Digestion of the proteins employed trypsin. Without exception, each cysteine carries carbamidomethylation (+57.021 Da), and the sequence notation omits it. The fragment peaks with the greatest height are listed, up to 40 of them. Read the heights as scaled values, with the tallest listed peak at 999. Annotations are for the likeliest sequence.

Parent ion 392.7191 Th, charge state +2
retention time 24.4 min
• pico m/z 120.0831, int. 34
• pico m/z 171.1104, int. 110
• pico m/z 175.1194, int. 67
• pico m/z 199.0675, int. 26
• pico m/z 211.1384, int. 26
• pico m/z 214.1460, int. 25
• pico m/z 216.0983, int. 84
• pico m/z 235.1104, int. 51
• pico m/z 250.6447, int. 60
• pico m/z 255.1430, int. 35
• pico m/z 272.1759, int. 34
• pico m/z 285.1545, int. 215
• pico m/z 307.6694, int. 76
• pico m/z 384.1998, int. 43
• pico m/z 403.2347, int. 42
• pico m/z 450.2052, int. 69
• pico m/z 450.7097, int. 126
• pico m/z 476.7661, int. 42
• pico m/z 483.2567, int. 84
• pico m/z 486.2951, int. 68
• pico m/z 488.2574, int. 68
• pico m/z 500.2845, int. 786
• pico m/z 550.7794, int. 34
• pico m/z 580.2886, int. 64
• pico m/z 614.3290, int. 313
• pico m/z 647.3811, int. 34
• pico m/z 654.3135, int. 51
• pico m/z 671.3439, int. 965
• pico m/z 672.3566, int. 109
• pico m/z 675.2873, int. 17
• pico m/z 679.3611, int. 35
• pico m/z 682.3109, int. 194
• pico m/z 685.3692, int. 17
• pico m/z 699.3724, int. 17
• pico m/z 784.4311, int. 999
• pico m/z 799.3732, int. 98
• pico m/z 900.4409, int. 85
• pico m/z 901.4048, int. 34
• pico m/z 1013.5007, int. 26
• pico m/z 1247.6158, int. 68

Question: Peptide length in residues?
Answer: Length: 7 residues.

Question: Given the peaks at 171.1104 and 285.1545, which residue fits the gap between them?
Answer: Gap of 114.0441 observed, consistent with residue mass 114.0429 for asparagine (N).

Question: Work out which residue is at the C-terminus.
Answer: Residue: arginine (R).

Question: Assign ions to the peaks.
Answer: b2+ = 171.11 | y1+ = 175.12 | y4++ = 250.64 | b3+ = 285.15 | y5++ = 307.67 | precursor-NH3++ = 384.20 | y3+ = 403.23 | y4-NH3+ = 483.26 | y4+ = 500.28 | y5+ = 614.33 | y6-NH3+ = 654.31 | y6+ = 671.34 | precursor+ = 784.43

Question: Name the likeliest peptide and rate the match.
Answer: IGNPLDR
Confidence: almost certain

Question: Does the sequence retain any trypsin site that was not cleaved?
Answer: Zero missed sites.